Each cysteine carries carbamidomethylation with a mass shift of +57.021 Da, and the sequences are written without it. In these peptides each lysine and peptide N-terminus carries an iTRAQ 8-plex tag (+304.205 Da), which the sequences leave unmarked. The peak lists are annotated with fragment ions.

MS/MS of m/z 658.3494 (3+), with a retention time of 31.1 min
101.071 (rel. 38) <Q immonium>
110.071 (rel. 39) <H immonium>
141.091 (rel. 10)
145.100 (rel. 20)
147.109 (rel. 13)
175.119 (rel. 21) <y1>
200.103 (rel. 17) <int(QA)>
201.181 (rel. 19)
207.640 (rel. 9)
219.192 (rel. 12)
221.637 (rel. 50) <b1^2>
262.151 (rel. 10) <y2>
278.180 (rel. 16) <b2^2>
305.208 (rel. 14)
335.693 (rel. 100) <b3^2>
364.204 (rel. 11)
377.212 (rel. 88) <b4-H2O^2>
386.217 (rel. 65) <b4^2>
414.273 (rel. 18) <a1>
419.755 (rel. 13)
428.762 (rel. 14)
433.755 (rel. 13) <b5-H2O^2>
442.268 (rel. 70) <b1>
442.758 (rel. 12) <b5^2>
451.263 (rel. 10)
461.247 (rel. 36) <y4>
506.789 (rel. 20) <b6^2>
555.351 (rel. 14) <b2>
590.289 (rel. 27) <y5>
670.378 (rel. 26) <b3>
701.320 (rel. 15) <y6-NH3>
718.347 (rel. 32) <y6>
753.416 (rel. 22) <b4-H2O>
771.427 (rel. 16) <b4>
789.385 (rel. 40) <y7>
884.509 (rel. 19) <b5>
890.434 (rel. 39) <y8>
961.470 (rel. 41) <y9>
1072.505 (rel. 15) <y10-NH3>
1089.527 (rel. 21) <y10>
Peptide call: HLDTLQATAQEAQSR (99%)
Formula: C75[13C]7H137N26[15N]O29
Precursor mass error: -0.9 ppm
Bond coverage: 13 of 14
From protein: Dehydrogenase/reductase 1 (DHRS1, A0A452DXW0)
Protein's organism: Capra hircus
Observed mass: 1972.026 Da
Residues the ladder does not order: A12-Q13

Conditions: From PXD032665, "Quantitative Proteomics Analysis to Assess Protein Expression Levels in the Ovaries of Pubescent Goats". Sample from Capra hircus. Recorded for this sample: strain: Anhui white goat; material: ovary; itraq mix: prepubertal and pubertal ovaries. Protein cleavage by trypsin. Measurements were performed with Q Exactive HF as the instrument.